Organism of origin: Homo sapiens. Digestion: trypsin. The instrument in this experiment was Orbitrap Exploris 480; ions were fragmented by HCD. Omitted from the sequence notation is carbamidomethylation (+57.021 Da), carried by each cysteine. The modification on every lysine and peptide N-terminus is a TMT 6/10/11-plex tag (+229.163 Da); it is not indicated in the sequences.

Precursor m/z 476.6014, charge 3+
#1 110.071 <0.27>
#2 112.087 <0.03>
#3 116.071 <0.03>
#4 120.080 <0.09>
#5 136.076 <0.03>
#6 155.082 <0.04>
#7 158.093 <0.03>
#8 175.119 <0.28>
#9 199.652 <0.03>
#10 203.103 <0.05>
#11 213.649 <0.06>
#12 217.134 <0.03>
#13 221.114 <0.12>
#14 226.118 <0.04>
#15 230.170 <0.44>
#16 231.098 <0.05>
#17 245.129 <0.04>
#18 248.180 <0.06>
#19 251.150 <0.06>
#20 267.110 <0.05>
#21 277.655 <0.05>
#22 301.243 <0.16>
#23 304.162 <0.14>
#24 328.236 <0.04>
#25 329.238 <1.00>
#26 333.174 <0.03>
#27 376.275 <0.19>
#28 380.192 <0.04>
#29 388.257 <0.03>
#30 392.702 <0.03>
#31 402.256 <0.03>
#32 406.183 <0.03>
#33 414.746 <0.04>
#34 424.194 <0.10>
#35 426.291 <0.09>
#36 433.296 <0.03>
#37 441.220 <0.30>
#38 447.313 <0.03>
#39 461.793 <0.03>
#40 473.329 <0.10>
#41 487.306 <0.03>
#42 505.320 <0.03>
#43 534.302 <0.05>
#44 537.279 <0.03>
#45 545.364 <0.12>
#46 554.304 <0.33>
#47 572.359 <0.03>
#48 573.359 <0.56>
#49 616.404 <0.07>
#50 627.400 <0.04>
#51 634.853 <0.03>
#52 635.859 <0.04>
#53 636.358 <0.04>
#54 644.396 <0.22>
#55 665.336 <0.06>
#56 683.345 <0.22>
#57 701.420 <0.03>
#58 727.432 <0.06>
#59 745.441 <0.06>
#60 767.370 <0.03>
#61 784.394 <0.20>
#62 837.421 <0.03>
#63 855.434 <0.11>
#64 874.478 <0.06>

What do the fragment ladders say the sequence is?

Precursor: m/z 476.6014; charge: 3+; neutral mass: 1426.782 Da.

y-ion series, C-terminus onward, starting at 19.018 (water plus a proton):
y1 175.119: +156.101 = R
y2 304.162: +129.043 = E
y3 441.220: +137.058 = H
y4 554.304: +113.084 = L/I
y5 683.345: +129.041 = E
y6 784.394: +101.049 = T
y7 855.434: +71.040 = A
Remainder from the last y ion to MH+: 572.36 = a stretch of undetermined residues

The b series is read from the N-terminus and starts from a proton (1.007):
b1 329.238: +328.231 = V with the terminal +229.16
b2 426.291: +97.053 = P
b3 573.359: +147.068 = F
b4 644.396: +71.037 = A
b5 745.441: +101.045 = T
b6 874.478: +129.037 = E

Record: peptide VPFATELHER, matched; mass 1426.777 Da, calculated. The ladders do not distinguish L from I.

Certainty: almost certain
Peak identities:
immonium H: 110.071
immonium R-NH3: 112.087
immonium F: 120.080
y1-NH3: 158.093
y1: 175.119
internal-TE-CO: 203.103
internal-PF-CO: 217.134
y3^2: 221.114
intact tag: 230.170
internal-TE: 231.098
internal-PF: 245.129
internal-LH: 251.150
internal-HE: 267.110
y4^2: 277.655
a1: 301.243
y2: 304.162
b1: 329.238
y5-H2O^2: 333.174
internal-ELH: 380.192
y6^2: 392.702
y3-NH3: 424.194
b2: 426.291
y3: 441.220
y4-NH3: 537.279
a3: 545.364
y4: 554.304
b3: 573.359
a4: 616.404
b4: 644.396
y5-H2O: 665.336
y5: 683.345
b5-H2O: 727.432
b5: 745.441
y6-NH3: 767.370
y6: 784.394
y7-H2O: 837.421
y7: 855.434
b6: 874.478